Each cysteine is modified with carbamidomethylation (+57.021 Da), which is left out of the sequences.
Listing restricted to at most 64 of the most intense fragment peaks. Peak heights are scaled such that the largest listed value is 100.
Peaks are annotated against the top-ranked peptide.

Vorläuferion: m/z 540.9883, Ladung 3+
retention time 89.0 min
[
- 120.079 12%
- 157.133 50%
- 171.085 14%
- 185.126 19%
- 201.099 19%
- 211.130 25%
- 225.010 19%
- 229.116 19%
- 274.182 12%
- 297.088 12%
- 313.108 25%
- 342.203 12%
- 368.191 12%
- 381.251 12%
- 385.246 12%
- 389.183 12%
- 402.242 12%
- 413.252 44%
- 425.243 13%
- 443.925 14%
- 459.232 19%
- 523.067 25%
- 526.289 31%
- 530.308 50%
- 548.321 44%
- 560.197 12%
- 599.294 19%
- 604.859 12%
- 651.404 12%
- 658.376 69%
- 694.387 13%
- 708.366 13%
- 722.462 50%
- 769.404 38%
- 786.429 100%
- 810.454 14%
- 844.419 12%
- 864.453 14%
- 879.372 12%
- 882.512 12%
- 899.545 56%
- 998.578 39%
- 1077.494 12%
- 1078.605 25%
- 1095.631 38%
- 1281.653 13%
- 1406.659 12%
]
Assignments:
157.133,a2
185.126,b2
274.182,y2
342.203,internal IDI
402.242,y3
530.308,y4
548.321,y9^2
604.859,y10^2
658.376,y5
694.387,internal PVIQQQ
769.404,y6-NH3
786.429,y6
998.578,y8
1078.605,y9-NH3
1095.631,y9
Call: AIDILPVIQQQQVR [0.99]
Modified residues: none; Monoisotopic mass: 1619.9359 Da; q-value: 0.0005

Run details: The sample was sourced from Arabidopsis thaliana. Digestion: trypsin. Spectra were acquired on TripleTOF 5600.